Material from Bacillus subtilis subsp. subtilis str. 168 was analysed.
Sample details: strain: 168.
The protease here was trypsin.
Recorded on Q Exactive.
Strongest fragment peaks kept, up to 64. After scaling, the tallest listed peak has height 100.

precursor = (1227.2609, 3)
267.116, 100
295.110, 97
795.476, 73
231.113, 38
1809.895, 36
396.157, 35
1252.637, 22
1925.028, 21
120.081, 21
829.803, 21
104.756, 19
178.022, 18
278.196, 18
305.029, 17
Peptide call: M[+15.9949]FTEQLDSIISFAEELNEVNTDNVEPTTHVLK
Match probability: 0.60
Precursor neutral mass: 3678.761 Da
What each peak is: 120.081 is imm(F), 231.113 is b2-CH4SO, 267.116 is a2, 295.110 is b2, 396.157 is b3, 795.476 is y7, 1252.637 is y11, 1809.895 is y16